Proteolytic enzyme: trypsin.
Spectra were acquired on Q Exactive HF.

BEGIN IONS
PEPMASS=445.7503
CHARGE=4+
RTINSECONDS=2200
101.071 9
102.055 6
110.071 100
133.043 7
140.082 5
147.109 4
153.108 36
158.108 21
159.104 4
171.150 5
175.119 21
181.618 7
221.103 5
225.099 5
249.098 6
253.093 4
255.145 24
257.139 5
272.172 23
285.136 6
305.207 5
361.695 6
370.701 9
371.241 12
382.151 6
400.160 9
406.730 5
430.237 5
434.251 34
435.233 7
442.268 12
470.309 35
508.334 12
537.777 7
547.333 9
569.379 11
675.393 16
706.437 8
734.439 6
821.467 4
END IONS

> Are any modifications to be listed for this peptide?
Yes: an iTRAQ 8-plex tag on the N-terminus.

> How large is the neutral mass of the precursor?
1778.972 Da, the result of (m/z minus 1.00728) times 4.

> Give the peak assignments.
101.071: imm(Q), 102.055: imm(E), 110.071: imm(H), 175.119: y(1), 225.099: int. DH-CO, 253.093: int. DH, 255.145: y(2)-NH3, 257.139: int. HF-CO, 272.172: y(2), 285.136: int. HF, 371.241: y(3), 400.160: int. HFD, 406.730: b(4)^2, 434.251: b(1), 470.309: y(4), 537.777: b(6)^2, 547.333: b(2), 569.379: y(5), 675.393: b(3), 706.437: y(6), 821.467: y(7)

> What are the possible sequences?
(itraq8)-ELQHFDHVVVPR
Confidence in the match: near certain, 99%

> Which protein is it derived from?
AarF domain containing kinase 5 (ADCK5, A0A8C2RNV7), residues 366 to 377.

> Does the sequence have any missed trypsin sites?
No, none.

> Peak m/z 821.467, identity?
The identity of the m/z 821.467 peak is y(7): the last 7 residues (DHVVVPR), charge 1+.

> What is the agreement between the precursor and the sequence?
m/z calculated: 445.7506. Resulting error: -0.8 ppm.